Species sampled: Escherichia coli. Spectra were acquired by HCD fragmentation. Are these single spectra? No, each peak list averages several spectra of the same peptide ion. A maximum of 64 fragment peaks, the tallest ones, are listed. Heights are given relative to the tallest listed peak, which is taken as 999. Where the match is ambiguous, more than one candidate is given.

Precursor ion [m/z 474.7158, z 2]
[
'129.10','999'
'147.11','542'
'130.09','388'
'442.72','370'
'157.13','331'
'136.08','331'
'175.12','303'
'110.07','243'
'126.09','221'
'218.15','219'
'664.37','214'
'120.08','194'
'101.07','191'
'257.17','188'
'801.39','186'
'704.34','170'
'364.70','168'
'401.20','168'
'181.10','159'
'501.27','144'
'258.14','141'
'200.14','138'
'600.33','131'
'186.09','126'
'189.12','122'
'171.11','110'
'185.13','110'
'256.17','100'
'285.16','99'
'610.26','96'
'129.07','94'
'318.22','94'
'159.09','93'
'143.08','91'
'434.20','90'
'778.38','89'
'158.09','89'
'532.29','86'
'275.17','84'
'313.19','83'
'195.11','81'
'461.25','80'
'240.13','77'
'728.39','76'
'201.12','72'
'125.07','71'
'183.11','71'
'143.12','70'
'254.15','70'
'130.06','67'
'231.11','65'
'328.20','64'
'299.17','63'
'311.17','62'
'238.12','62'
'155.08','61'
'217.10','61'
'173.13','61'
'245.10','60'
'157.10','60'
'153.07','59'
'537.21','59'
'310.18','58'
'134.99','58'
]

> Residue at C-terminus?
K, that is, lysine.

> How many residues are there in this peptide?
Residue count: 8.

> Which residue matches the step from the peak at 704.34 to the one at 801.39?
Subtraction gives 97.05, which matches the residue mass of proline (P) (97.05).

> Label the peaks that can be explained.
y1 at 147.11, y2 at 275.17, y3 at 461.25, y4 at 532.29, y6 at 704.34, y7 at 801.39, y7^2 at 401.20, b2 at 245.10, y1-H2O at 129.10, y1-NH3 at 130.09, y2-H2O at 257.17, y2-NH3 at 258.14, b2-CH4SO at 181.10, b3-CH4SO at 238.12, b6-CH4SO at 610.26, a2 at 217.10, precursor-CH4SO^2 at 442.72, Imm-Q at 101.07, Imm-W at 159.09

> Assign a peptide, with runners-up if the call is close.
M(ox)PGDAWQK (confidence 99%)

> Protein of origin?
1,4-alpha-glucan branching enzyme GlgB (glgB, P07762), residues 539 to 546.